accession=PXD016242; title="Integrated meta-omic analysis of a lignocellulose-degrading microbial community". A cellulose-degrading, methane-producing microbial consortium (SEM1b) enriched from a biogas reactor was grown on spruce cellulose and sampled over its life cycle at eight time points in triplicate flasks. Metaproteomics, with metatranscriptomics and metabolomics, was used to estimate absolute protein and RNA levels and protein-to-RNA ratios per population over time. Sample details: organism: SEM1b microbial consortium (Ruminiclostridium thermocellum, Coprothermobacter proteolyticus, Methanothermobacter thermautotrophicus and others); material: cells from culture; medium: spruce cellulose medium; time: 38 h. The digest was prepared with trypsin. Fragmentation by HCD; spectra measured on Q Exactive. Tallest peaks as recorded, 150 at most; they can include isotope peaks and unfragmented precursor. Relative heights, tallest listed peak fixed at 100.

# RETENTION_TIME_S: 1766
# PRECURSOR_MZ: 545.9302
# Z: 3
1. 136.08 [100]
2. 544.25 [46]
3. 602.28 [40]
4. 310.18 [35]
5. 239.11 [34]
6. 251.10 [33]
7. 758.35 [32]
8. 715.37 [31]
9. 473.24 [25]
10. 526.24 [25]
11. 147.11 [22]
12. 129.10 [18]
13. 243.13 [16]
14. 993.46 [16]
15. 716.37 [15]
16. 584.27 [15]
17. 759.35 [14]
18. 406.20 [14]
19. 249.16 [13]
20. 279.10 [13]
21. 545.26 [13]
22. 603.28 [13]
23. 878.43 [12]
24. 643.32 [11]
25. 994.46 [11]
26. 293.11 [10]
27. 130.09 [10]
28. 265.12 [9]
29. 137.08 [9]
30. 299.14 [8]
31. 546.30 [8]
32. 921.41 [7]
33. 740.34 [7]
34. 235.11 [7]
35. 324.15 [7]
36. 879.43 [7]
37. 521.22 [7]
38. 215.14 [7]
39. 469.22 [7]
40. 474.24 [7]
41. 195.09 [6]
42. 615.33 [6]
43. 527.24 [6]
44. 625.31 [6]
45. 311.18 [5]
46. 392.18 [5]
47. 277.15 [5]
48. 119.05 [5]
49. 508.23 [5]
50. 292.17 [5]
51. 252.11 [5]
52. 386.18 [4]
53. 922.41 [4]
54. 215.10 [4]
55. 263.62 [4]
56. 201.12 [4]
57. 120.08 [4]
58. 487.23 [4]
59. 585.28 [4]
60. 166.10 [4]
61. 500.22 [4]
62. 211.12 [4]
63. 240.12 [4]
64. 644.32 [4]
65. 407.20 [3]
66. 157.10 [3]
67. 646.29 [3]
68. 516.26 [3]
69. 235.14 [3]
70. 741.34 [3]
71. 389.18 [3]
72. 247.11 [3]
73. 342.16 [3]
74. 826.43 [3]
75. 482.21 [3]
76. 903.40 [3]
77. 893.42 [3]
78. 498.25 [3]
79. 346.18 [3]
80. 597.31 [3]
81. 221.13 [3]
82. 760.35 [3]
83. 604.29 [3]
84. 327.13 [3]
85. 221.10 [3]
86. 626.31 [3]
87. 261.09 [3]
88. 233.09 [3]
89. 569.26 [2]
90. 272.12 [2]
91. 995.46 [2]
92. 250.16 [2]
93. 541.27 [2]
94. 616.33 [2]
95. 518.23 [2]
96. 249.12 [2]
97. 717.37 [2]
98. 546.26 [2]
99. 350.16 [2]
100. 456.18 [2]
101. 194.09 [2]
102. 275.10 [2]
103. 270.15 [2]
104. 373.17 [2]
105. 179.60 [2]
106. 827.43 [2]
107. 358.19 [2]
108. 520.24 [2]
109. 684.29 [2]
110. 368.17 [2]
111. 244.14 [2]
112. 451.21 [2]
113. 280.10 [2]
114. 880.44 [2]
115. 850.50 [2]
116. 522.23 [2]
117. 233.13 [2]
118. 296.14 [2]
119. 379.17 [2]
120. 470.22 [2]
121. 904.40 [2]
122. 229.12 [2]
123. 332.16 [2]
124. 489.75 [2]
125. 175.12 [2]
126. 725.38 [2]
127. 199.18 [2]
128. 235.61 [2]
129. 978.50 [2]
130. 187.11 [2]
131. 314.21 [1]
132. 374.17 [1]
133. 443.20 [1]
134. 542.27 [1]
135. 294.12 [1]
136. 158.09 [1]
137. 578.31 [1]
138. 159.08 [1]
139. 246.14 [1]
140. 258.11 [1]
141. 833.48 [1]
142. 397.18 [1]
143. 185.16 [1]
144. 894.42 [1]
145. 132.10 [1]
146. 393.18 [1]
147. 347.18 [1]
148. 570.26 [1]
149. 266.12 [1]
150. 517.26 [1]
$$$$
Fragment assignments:
y1+	147.11
y2+	310.18
y3+	473.24
y4+	602.28
y5+	715.37
y5++	358.19
y6+	878.43
y7+	993.46
b2+	239.11
b3+	386.18
b4+	487.23
b5+	544.25
b6+	643.32
b7+	758.35
b8+	921.41
y1-H2O+	129.10
y1-NH3+	130.09
y2-H2O+	292.17
y4-H2O+	584.27
b2-H2O+	221.10
b3-H2O+	368.17
b4-H2O+	469.22
b4-H2O++	235.11
b5-H2O+	526.24
b5-H2O++	263.62
b6-H2O+	625.31
b7-H2O+	740.34
b8-H2O+	903.40
a2+	211.12
a5+	516.26
a6+	615.33
a8+	893.42
internal GV	157.10
internal TG	159.08
internal VD-CO	187.11
internal VD	215.10
internal IE-CO	215.14
internal TF-CO	221.13
internal IE	243.13
internal TF	249.12
internal YI-CO	249.16
internal DY-CO	251.10
internal EY-CO	265.12
internal GVD	272.12
internal EY-H2O	275.10
internal YI	277.15
internal DY	279.10
internal EY	293.11
internal YY-CO	299.14
internal YY	327.13
internal TGVD	373.17
internal DYI	392.18
internal YIE	406.20
internal EYY	456.18
internal DYIE	521.22
internal YIEY	569.26
immonium F	120.08
immonium Y	136.08
immonium Y isotope	137.08
b4-H2O++ isotope	235.61
b2+ isotope	240.12
internal IE isotope	244.14
internal YI-CO isotope	250.16
internal DY-CO isotope	252.11
internal EY-CO isotope	266.12
internal DY isotope	280.10
internal EY isotope	294.12
y2+ isotope	311.18
internal DYI isotope	393.18
internal YIE isotope	407.20
b4-H2O+ isotope	470.22
y3+ isotope	474.24
a5+ isotope	517.26
internal DYIE isotope	522.23
b5-H2O+ isotope	527.24
b5+ isotope	545.26
b5+ 2nd isotope	546.26
internal YIEY isotope	570.26
y4-H2O+ isotope	585.28
y4+ isotope	603.28
y4+ 2nd isotope	604.29
a6+ isotope	616.33
b6-H2O+ isotope	626.31
b6+ isotope	644.32
y5+ isotope	716.37
y5+ 2nd isotope	717.37
b7-H2O+ isotope	741.34
b7+ isotope	759.35
b7+ 2nd isotope	760.35
y6+ isotope	879.43
y6+ 2nd isotope	880.44
a8+ isotope	894.42
b8-H2O+ isotope	904.40
b8+ isotope	922.41
y7+ isotope	994.46
y7+ 2nd isotope	995.46
Best candidate: HTFTGVDYIEYYK, probability 99%
Modifications: none; Chemical formula: C78H106N16O23; Theoretical neutral mass: 1634.7617 Da; Error: +4.3 ppm; Intensity explained: 87%; Cleavages seen: 11 of 12; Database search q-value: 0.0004; From protein: Coenzyme F420:L-glutamate ligase-like domain-containing protein (Cst_c10080, L7VNG7); Organism: Thermoclostridium stercorarium